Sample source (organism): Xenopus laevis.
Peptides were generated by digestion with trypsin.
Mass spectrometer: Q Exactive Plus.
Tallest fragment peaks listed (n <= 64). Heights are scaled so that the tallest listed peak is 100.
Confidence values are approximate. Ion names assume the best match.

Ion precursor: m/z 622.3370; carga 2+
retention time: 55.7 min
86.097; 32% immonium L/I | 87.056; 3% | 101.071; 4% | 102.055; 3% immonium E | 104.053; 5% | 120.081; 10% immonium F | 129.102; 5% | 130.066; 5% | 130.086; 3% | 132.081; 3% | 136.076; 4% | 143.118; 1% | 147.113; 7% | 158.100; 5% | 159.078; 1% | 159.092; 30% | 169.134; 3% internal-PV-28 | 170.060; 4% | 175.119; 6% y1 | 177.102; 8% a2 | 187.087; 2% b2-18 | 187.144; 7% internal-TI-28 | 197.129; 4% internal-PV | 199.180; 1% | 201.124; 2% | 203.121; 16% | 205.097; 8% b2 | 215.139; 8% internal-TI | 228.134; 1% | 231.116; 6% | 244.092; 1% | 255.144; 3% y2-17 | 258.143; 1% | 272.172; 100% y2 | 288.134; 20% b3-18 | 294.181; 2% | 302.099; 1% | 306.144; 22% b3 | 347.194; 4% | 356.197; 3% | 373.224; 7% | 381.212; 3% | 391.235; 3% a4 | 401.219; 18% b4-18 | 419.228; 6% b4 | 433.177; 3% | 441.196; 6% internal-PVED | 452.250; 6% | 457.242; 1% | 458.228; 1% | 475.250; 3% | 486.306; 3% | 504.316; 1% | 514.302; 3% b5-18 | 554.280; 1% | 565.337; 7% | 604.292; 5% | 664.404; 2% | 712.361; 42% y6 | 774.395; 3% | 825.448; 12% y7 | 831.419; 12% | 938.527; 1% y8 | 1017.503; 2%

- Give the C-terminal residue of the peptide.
  Arginine [R].

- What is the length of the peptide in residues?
  11 residues.

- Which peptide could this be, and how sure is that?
  GFTILPVEDPR [secure, 99%]

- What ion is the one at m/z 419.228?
  The peak at m/z 419.228 is b4: the first 4 residues (GFTI), charge 1+.

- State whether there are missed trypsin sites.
  None.

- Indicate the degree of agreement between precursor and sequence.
  A theoretical m/z of 622.3377 puts the error at -1.1 ppm.

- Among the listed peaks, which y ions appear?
  y1, y2, y6, y7 and y8.